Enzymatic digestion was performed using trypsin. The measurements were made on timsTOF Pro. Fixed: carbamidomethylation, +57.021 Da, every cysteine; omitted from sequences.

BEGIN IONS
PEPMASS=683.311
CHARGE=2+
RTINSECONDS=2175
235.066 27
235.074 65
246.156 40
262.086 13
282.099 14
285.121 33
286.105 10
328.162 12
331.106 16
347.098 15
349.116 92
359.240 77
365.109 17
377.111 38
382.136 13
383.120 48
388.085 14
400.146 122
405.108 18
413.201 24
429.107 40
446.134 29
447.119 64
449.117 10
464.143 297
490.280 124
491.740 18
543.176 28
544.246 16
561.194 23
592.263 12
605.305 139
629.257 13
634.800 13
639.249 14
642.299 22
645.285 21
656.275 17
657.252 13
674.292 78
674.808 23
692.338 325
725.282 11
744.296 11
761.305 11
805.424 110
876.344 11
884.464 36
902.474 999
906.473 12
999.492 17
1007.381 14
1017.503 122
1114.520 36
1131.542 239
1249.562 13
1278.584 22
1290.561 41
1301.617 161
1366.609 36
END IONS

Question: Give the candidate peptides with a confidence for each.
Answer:
1. SM[Oxidation]NDPLSDMIAR [very high, 99%]

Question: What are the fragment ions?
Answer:
y2+	246.16
y3+	359.24
y4+	490.28
y5+	605.31
y6+	692.34
y7+	805.42
y8+	902.47
y9+	1017.50
y10+	1131.54
y11+	1278.58
b2+	235.07
b3+	349.12
b4+	464.14
b5+	561.19
b7+	761.31
b8+	876.34
b9+	1007.38
y8-H2O+	884.46
y9-H2O+	999.49
y10-NH3+	1114.52
b3-CH4SO+	285.12
b3-H2O+	331.11
b4-CH4SO+	400.15
b4-H2O+	446.13
b4-NH3+	447.12
b6-H2O+	656.28
b6-NH3+	657.25
internal-M[Oxidation]N	262.09
internal-M[Oxidation]ND	377.11
internal-DPLS	413.20
internal-PLSDM	544.25

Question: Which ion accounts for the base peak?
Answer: For m/z 902.474, the assignment is y8+: the last 8 residues (PLSDMIAR), charge 1+.

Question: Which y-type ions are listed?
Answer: y2, y3, y4, y5, y6, y7, y8, y9, y10 and y11.

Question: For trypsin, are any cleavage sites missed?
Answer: No, none.